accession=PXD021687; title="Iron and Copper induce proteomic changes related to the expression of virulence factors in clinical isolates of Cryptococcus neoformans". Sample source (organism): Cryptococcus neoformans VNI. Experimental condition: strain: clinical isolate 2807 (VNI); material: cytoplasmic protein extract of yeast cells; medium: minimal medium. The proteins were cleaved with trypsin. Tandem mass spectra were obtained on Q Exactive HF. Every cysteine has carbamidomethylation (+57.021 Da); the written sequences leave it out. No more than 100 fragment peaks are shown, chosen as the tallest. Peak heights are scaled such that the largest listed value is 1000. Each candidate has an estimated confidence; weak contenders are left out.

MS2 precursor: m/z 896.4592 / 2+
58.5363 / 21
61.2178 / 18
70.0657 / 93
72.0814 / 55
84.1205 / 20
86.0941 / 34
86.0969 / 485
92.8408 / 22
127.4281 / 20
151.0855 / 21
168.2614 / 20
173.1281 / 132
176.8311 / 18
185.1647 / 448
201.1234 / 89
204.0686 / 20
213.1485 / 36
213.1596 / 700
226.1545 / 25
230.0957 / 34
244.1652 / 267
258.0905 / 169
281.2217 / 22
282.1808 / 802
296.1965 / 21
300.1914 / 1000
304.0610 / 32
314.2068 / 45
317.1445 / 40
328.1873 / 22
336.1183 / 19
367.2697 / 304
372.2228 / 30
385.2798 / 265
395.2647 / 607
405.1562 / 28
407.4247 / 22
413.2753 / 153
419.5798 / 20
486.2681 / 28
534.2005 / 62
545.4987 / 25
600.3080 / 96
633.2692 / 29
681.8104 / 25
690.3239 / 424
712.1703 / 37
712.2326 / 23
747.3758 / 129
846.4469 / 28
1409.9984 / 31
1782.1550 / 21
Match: LVSLPCFEVFNNQPK - 0.99
PTMs: only the fixed ones
Calculated monoisotopic mass: 1790.9025 Da
Intensity explained: 87%
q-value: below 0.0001
Species: Cryptococcus neoformans
Residues whose order the peaks leave open: L1-V2, P5-E8, P14-K15
Interpreted peaks: b3 = 300.1914 | b3-H2O = 282.1808 | b2 = 213.1596 | b4-H2O = 395.2647 | immonium L/I = 86.0969 | a2 = 185.1647 | y11^2+ = 690.3239 | y2 = 244.1652 | a4 = 385.2798 | internal PC = 258.0905 | b4 = 413.2753 | internal SL-CO = 173.1281 | y6 = 747.3758 | y5 = 600.3080 | immonium P = 70.0657 | internal SL = 201.1234 | internal PCFE = 534.2005 | immonium V = 72.0814 | internal PC-CO = 230.0957 | y3 = 372.2228 | internal PCFEV = 633.2692 | y4 = 486.2681 | internal PCF = 405.1562 | y7 = 846.4469 | y2-H2O = 226.1545 | y11-NH3^2+ = 681.8104